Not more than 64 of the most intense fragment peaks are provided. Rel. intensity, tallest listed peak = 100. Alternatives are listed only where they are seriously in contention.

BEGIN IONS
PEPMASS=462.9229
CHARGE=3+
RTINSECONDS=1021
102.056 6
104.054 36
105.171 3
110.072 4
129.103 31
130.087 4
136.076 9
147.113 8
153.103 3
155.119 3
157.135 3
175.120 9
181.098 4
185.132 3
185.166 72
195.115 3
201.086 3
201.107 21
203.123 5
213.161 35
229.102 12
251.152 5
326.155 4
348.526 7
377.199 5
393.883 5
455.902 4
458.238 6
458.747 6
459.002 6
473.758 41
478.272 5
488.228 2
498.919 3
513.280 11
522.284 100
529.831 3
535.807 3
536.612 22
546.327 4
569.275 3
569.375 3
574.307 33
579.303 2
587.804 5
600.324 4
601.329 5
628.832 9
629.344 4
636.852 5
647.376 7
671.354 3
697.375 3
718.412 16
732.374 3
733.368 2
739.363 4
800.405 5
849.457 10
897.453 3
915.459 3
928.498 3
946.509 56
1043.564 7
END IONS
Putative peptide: LVMPPMATAKAEK
Certainty: high
Modifications: none
Chemical formula: C61H107N15O17S2
Mass error: +4.2 ppm
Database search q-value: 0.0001
Source protein: NADH oxidase (DEACI_1308, A0A8S0W3M4)
Organism: Acididesulfobacillus acetoxydans
Precursor neutral mass: 1385.747 Da
Ion assignments: 102.056: immonium E, 104.054: immonium M, 129.103: y1-H2O, 130.087: y1-NH3, 147.113: y1, 185.166: a2, 195.115: int. PP, 201.086: int. AE, 201.107: int. MP-CO, 213.161: b2, 229.102: int. MP, 326.155: int. MPP, 348.526: y10 3+, 473.758: y9 2+, 513.280: y10-H2O 2+, 522.284: y10 2+, 546.327: y5, 569.275: int. PPMATA, 587.804: y11 2+, 600.324: int. PMATAK, 628.832: y12-NH3 2+, 647.376: y6, 718.412: y7, 849.457: y8, 928.498: y9-H2O, 946.509: y9, 1043.564: y10

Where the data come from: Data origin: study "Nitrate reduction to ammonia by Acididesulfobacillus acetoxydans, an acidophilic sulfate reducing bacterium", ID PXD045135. The sample was taken from Acididesulfobacillus acetoxydans. Sample conditions: strain: DSM 29876; material: cells; medium: anoxic basal medium with glycerol and yeast extract; time: mid-exponential phase; treatment: sulfate as electron acceptor (20 mM sulfate). Protein cleavage by trypsin. Mass spectrometer: Orbitrap Exploris 480. Fragmentation method: HCD.